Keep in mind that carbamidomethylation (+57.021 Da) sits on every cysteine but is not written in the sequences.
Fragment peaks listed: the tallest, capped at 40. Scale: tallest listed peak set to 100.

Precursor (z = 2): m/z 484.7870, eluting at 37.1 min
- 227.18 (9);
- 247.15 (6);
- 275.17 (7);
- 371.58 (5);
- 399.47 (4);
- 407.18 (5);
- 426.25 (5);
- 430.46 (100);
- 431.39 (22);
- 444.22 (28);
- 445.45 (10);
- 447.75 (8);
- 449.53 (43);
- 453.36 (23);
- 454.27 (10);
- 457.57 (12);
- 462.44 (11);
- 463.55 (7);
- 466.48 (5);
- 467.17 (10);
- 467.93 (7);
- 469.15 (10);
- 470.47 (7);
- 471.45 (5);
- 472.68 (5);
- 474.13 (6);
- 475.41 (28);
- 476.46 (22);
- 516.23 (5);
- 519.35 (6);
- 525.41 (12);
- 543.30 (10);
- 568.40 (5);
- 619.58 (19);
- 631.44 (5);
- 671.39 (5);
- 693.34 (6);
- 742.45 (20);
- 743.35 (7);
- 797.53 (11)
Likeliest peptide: LLAQVGPDR
Match confidence: very strong, 98%
Molecular formula: C42H73N13O13 | Mass error: +14.8 ppm | Bond coverage: 4 of 8 | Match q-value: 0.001 | Residues whose order the peaks leave open: G6-R9
Interpreted peaks:
m/z 444.22: y4
m/z 543.30: y5
m/z 671.39: y6
m/z 742.45: y7
m/z 227.18: b2
m/z 525.41: b5
m/z 743.35: y7 iso1

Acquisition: Label-free quantitative proteomics of the free-living diazotroph Azotobacter chroococcum grown under nitrogen-fixing (diazotrophic) and/or phosphorus-mobilizing conditions. Cells were sampled at matched growth and consumption rates to compare proteome changes between conditions. The dataset was later reanalysed to test how statistical methods affect functional enrichment. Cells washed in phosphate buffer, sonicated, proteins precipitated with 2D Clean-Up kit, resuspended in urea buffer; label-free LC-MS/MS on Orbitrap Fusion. Recorded for this sample: organism: Azotobacter chroococcum; strain: NCIMB 8003; material: cells. Proteins were subjected to digestion with trypsin. Acquisition: CID on Orbitrap Fusion. Fragment masses are of low resolution, good to about 0.5 m/z.